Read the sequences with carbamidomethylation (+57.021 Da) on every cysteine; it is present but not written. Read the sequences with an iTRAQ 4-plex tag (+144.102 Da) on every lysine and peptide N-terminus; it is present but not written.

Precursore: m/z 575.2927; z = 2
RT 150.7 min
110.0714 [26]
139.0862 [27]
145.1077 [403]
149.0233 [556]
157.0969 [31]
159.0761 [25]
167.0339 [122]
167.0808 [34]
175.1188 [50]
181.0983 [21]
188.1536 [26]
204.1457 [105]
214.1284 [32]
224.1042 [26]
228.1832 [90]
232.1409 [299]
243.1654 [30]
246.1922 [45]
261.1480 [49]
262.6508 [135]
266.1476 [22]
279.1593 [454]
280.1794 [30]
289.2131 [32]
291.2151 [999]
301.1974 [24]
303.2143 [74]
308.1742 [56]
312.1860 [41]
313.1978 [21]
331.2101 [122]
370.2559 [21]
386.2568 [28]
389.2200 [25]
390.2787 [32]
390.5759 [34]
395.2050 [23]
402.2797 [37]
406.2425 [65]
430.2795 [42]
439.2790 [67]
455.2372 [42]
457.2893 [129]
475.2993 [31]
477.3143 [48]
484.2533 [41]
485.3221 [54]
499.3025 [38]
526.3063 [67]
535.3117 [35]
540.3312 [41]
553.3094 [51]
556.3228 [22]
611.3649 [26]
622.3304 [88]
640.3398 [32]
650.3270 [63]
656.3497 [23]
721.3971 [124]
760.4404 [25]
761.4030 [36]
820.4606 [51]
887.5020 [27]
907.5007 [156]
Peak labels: 291.2151 (y1 +K) | 406.2425 (y2 +D) | 553.3094 (y3 +F) | 232.1409 (b1 +S) | 331.2101 (b2 +V) | 430.2795 (b3 +V) | 389.2200 (y2-NH3) | 622.3304 (y4-H3PO4) | 721.3971 (y5-H3PO4) | 820.4606 (y6-H3PO4) | 313.1978 (b2-H2O) | 499.3025 (b4-H3PO4) | 761.4030 (b6-H3PO4) | 204.1457 (a1) | 303.2143 (a2) | 402.2797 (a3) | 526.3063 (precursor-H3PO4²⁺) | 145.1077 (whole tag)
Best match: SVVS[Phospho]FDK
Confidence: very high, 99%
Modified residues: phosphorylation on S4
Chemical formula: C43[13C]6H81N10[15N]2O17P
Calculated monoisotopic mass: 1148.5722 Da
Error: -1.2 ppm
Bonds covered: 6 of 6
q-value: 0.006
Protein: Scaffold attachment factor B1 (SAFB, Q15424)
Protein positions: 601-607
Precursor neutral mass: 1148.571 Da
Stretches of unproven order: none

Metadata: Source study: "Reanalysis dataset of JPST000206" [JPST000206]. The sample under study is from Homo sapiens. IMAC phosphopeptide enrichment, iTRAQ labelling (metastatic 116/117, parent 114/115), SCX fractionation, reversed-phase LC-MS/MS on LTQ Orbitrap Velos with HCD or CID fragmentation. Recorded for this sample: strain: HCT116; material: cells; extract: IMAC phosphopeptide enrichment; itraq mix: metastatic clone (116, 117) and non-metastatic parent clone (114, 115). Proteins were proteolysed with trypsin. The spectra were recorded on LTQ Orbitrap Velos.